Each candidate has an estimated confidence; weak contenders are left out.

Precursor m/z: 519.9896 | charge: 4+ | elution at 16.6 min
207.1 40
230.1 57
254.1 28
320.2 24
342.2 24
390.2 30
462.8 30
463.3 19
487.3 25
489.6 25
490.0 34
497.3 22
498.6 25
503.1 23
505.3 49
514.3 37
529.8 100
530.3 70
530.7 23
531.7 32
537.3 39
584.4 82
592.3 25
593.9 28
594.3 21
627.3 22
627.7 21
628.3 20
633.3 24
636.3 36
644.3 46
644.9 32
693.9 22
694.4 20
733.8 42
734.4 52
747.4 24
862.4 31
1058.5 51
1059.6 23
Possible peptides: {"SSFSSDPDEKAQDSKAYSK": "probable"}
Modified residues: none
Theoretical neutral mass: 2075.9284 Da
Precursor mass error: +0.5 ppm
Matched intensity: 13%
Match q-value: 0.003
From protein: Proliferation marker protein Ki-67 (MKI67, P46013)
Taxon: Homo sapiens
Neutral mass: 2075.929 Da
What each peak is: y6 2+ (342.2), b15 3+ (537.3), y11 2+ (627.7), b18 3+ (644.3), y13 2+ (733.8)

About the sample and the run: organism=Homo sapiens. Sample conditions: strain: HEK293A; material: cells; genotype: co-transfected NTD-RRP1B and CTD-PP1g split TurboID; treatment: biotin labeling; time: 4 h biotin labeling; extract: streptavidin affinity purification, on-bead digestion. Enzymatic digestion was performed using trypsin. Measured on LTQ Orbitrap (HCD). MS2 resolution: low (0.5 m/z tolerance).